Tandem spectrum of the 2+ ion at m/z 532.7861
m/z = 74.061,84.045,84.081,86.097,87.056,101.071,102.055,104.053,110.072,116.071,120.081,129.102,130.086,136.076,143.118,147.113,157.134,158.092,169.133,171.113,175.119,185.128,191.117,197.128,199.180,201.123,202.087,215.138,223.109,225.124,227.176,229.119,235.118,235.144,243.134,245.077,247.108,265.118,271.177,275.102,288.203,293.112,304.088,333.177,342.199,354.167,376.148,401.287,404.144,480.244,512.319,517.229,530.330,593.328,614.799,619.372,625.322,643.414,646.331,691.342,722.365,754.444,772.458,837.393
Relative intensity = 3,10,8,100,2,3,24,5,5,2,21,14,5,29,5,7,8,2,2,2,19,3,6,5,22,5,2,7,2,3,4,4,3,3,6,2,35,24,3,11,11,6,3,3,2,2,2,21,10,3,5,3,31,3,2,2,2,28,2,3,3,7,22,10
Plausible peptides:
  EYELELLR (0.99)
Modifications: none; Chemical formula: C48H77N11O16; Explained intensity: 67%; Cleavages seen: 6 of 7; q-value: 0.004; Measured neutral mass: 1063.558 Da; Residues whose order the peaks leave open: E1-Y2
Peaks accounted for: 84.045 (imm(E-18)) | 86.097 (imm(L/I)) | 102.055 (a1) | 136.076 (imm(Y)) | 158.092 (y1-17) | 175.119 (y1) | 199.180 (int(LL-28)) | 215.138 (int(EL-28)) | 225.124 (int(EL-18)) | 227.176 (int(LL)) | 243.134 (int(EL)) | 265.118 (a2) | 271.177 (y2-17) | 275.102 (b2-18) | 288.203 (y2) | 293.112 (b2) | 401.287 (y3) | 404.144 (b3-18) | 512.319 (y4-18) | 517.229 (b4-18) | 530.330 (y4) | 643.414 (y5) | 754.444 (y6-18) | 772.458 (y6)

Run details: The biological material was derived from Maribacter sp. MAR_2009_72. Recorded for this sample: strain: MAR_2009_72 (DSM 29384); material: cells; medium: HaHa_100V with 0.3 g/L casamino acids; treatment: galactose; dose: 2 g/L; time: harvest at OD600 0.25. Proteolytic enzyme: trypsin. Fragment spectra were generated by HCD and measured on Q Exactive HF.